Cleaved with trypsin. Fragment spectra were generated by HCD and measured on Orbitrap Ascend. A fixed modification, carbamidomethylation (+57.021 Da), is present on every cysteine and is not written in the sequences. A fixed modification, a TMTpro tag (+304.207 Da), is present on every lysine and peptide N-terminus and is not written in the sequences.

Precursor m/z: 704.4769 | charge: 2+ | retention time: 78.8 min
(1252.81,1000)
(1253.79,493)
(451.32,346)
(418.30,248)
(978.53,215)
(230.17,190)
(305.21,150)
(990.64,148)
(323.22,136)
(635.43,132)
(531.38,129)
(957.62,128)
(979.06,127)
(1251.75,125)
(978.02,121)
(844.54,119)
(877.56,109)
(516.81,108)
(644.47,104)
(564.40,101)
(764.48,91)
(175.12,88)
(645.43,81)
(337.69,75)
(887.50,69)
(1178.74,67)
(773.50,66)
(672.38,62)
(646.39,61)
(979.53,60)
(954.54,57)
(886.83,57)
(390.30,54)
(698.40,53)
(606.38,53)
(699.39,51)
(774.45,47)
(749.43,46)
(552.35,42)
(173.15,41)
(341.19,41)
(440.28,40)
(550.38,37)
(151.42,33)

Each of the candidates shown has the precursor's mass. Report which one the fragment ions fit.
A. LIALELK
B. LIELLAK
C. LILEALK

Answer: C
Matched ions (b and y): 8 for A, 8 for B and 11 for C.

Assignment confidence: probable
Not ruled out: LLIEALK, unlikely
Fragment ions for the first candidate:
305.21,intact tag
390.30,a1+
418.30,b1+
451.32,y1+
531.38,b2+
564.40,y2+
635.43,y3+
764.48,y4+
773.50,b4+
844.54,b5+
877.56,y5+
957.62,b6+
990.64,y6+